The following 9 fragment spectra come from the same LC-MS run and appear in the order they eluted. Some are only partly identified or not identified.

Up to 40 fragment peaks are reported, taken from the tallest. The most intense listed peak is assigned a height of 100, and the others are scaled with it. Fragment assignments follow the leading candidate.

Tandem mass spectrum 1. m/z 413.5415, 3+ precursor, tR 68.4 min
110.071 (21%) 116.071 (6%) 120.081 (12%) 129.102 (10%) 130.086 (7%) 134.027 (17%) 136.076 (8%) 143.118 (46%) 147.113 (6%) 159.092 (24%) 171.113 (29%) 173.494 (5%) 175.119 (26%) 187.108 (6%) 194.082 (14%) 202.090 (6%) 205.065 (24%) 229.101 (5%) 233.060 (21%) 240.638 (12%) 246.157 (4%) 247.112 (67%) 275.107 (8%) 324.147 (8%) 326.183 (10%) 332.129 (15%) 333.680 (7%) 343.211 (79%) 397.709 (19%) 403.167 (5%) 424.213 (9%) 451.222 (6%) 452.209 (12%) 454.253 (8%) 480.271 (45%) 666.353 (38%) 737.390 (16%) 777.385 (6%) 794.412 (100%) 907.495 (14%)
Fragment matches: 175.12 y1, 246.16 y2, 343.21 y3, 480.27 y4, 240.64 y4++, 666.35 y5, 333.68 y5++, 737.39 y6, 794.41 y7, 397.71 y7++, 907.50 y8, 454.25 y8++, 171.11 b2, 332.13 b3, 326.18 y3-NH3, 777.39 y7-NH3, 143.12 a2, 205.07 int(AC[Carboxymethyl]-CO), 233.06 int(AC[Carboxymethyl]), 247.11 int(C[Carboxymethyl]I-CO), 275.11 int(C[Carboxymethyl]I), 324.15 int(WH), 403.17 int(AC[Carboxymethyl]IG), 452.21 int(GAWH), 110.07 H immonium, 159.09 W immonium
Shortlist: {"VAC[Carboxymethyl]IGAWHPAR": "secure"}
Elemental formula: C55H83N17O14S | Calculated mass: 1237.6026 Da | Precursor mass error: +0.0 ppm | Intensity explained: 85%

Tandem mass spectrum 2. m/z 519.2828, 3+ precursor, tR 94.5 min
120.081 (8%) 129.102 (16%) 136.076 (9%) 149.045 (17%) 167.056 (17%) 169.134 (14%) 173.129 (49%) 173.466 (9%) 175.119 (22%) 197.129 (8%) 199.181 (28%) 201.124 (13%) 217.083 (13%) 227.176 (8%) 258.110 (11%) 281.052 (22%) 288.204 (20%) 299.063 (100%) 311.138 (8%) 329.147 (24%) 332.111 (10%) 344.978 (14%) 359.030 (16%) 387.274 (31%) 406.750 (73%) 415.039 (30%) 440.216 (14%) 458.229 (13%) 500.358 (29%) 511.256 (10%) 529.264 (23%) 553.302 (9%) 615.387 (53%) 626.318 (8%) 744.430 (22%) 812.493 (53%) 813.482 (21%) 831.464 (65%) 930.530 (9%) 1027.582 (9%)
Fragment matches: 175.12 y1, 288.20 y2, 387.27 y3, 500.36 y4, 615.39 y5, 744.43 y6, 831.46 y7, 930.53 y8, 1027.58 y9, 201.12 b2, 458.23 b4, 529.26 b5, 626.32 b6, 440.22 b4-H2O, 511.26 b5-H2O, 173.13 a2, 169.13 int(PV-CO), 197.13 int(PV), 217.08 int(SE), 258.11 int(QE), 311.14 int(QEA-H2O), 329.15 int(QEA), 332.11 int(SED)
Shortlist: {"SIQEAPVSEDLVIR": "secure"}
Elemental formula: C67H114N18O24 | Calculated mass: 1554.8253 Da | Precursor mass error: +0.8 ppm | Intensity explained: 52%

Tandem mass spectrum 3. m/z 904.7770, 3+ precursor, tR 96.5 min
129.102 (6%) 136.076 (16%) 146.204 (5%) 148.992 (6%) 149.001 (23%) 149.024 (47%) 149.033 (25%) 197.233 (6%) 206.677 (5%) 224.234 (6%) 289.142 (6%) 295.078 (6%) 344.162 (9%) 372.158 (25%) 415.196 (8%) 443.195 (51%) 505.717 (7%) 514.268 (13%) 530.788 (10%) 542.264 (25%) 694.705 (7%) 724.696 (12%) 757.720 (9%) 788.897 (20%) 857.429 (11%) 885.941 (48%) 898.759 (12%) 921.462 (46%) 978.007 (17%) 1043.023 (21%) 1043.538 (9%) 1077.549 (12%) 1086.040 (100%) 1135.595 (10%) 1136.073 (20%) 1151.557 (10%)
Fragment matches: 530.79 y10++, 788.90 y15++, 857.43 y16++, 885.94 y17++, 921.46 y18++, 978.01 y19++, 1086.04 y21++, 372.16 b3, 443.20 b4, 542.26 b5, 1043.54 y10-NH3, 344.16 a3, 514.27 a5, 136.08 Y immonium
Shortlist: {"[Gln->pyro-Glu]-QPYAVSELAGHQTSAESWGTGRAVAR": "probable"}
Elemental formula: C117H178N36O39 | Calculated mass: 2711.3052 Da | Precursor mass error: +1.5 ppm | Intensity explained: 60%

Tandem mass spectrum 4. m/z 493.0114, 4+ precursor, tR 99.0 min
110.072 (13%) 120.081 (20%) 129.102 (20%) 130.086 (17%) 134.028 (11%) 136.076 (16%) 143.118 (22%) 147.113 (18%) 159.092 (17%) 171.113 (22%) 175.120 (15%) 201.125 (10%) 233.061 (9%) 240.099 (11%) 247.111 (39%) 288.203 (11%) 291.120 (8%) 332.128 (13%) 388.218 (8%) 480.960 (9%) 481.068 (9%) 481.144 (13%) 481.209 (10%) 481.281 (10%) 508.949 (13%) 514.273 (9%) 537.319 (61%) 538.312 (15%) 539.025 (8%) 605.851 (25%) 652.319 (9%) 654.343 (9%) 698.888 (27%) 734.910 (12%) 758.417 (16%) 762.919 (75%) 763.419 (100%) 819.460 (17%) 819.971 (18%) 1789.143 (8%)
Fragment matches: 175.12 y1, 537.32 y10++, 605.85 y11++, 698.89 y12++, 762.92 y14++, 508.95 y14+++, 819.46 y15++, 171.11 b2, 332.13 b3, 143.12 a2, 233.06 int(AC[Carboxymethyl]), 110.07 H immonium, 120.08 F immonium, 159.09 W immonium, 763.42 y14++ M+1
Shortlist: {"VAC[Carboxymethyl]IGAWHPARVAFSVAR": "probable"}
Elemental formula: C89H137N27O22S | Calculated mass: 1968.0152 Da | Precursor mass error: +0.6 ppm | Intensity explained: 58%

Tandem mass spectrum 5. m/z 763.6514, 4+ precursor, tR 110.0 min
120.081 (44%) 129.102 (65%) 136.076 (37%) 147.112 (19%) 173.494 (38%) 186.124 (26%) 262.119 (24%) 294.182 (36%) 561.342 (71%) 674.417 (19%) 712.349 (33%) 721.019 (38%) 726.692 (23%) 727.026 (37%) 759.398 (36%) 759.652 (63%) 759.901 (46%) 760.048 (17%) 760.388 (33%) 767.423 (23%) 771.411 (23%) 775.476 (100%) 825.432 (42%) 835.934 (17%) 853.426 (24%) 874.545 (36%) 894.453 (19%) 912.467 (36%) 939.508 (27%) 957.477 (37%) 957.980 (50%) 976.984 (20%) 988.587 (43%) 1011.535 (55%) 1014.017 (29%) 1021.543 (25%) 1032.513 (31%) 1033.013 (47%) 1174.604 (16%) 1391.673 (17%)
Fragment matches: 147.11 y1, 294.18 y2, 561.34 y5, 775.48 y7, 874.55 y8, 988.59 y9, 767.42 y15++, 939.51 y18++, 712.35 b6, 825.43 b7, 912.47 b8, 1011.54 b9, 1174.60 b10, 1032.51 b19++, 726.69 b20+++, 129.10 y1-H2O, 894.45 b8-H2O, 759.40 p-NH3++++, 186.12 int(KG), 120.08 F immonium, 136.08 Y immonium, 727.03 b20+++ M+1, 759.65 p-NH3++++ M+1, 759.90 p-NH3++++ M+2, 1033.01 b19++ M+1
Shortlist: {"[Acetyl]-AC[Carboxymethyl]ARPLISVYSEKGESSGKNVTLPAVFK": "probable"}
Elemental formula: C135H219N35O43S | Calculated mass: 3050.5747 Da | Precursor mass error: +0.6 ppm | Intensity explained: 71%

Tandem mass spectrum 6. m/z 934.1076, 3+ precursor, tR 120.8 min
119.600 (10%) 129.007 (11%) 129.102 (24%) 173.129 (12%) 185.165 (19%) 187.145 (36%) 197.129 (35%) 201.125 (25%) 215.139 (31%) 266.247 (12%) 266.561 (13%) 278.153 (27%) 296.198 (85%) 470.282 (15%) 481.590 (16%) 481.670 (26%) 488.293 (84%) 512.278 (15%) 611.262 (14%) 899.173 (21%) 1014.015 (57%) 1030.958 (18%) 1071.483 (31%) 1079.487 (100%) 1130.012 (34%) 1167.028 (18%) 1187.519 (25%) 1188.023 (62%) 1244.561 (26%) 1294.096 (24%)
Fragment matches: 278.15 y2, 488.29 y4, 1030.96 y17++, 1079.49 y18++, 1130.01 y19++, 1187.52 y20++, 215.14 b2, 129.10 y1-H2O, 470.28 y4-H2O, 197.13 b2-H2O, 296.20 b3-H2O, 187.15 a2, 173.13 int(TV-CO), 201.13 int(TV), 611.26 int(PGFGDH), 1188.02 y20++ M+1
Shortlist: {"LTVIDTPGFGDHINNENC[Carboxymethyl]WQPIMK": "probable"}
Elemental formula: C123H186N32O39S2 | Calculated mass: 2799.2996 Da | Precursor mass error: +0.5 ppm | Intensity explained: 68%

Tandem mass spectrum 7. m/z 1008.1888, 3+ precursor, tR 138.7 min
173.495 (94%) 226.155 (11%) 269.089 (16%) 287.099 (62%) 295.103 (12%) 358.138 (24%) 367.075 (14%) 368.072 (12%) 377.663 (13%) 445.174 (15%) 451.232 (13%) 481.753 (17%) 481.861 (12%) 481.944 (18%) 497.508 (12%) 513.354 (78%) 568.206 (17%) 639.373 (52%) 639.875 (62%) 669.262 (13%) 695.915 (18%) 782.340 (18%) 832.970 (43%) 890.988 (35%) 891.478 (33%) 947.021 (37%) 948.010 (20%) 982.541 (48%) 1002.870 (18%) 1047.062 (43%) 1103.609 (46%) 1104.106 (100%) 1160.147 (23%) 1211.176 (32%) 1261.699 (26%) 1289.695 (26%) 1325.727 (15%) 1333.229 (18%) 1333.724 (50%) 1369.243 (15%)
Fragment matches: 513.35 y4, 639.37 y11++, 695.92 y12++, 832.97 y14++, 947.02 y16++, 982.54 y17++, 1047.06 y18++, 1103.61 y19++, 1160.15 y20++, 1289.70 y23++, 1333.23 y24++, 287.10 b3, 358.14 b4, 445.17 b5, 269.09 b3-H2O, 226.16 int(KP), 639.88 y11++ M+1, 1104.11 y19++ M+1, 1333.72 y24++ M+1
Shortlist: {"DGNASGTTLLEALDC[Carboxymethyl]ILPPTRPTDKPLR": "probable"}
Elemental formula: C129H216N36O45S | Calculated mass: 3021.5441 Da | Precursor mass error: +0.2 ppm | Intensity explained: 63%

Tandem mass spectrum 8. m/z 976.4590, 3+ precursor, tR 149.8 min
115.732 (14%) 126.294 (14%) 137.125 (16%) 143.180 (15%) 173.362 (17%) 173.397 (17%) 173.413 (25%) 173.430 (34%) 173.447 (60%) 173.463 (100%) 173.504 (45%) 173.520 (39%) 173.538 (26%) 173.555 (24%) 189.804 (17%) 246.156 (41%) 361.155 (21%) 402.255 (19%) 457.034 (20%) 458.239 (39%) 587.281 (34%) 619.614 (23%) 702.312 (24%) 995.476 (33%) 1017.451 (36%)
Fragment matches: 246.16 y2, 458.24 y4, 587.28 y5, 702.31 y6, 1017.45 y9, 995.48 b8
Shortlist: {"YPNKYESIIATLC[Carboxymethyl]ENLDSLDEPDAR": "probable"}
Elemental formula: C126H195N31O47S | Calculated mass: 2926.3542 Da | Precursor mass error: +0.3 ppm | Intensity explained: 28%

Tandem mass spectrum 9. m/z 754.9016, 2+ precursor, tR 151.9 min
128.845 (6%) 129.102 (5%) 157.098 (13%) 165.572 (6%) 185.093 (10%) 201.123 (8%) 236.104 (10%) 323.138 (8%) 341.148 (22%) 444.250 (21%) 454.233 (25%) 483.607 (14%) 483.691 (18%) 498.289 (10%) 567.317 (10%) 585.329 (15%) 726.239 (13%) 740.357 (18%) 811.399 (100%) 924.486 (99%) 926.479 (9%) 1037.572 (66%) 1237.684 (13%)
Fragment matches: 924.49 y7, 1037.57 y8, 585.33 b5, 454.23 b4-H2O, 567.32 b5-H2O
Shortlist: {"TELQLHEAFKHR": "uncertain"}

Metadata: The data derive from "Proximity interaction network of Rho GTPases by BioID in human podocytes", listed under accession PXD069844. The analysed material came from Homo sapiens. Sample details: material: immortalized podocytes, streptavidin pulldown; treatment: BioID bait Cdc42; genotype: wild type. Digestion was done with trypsin. Source instrument: Orbitrap Fusion.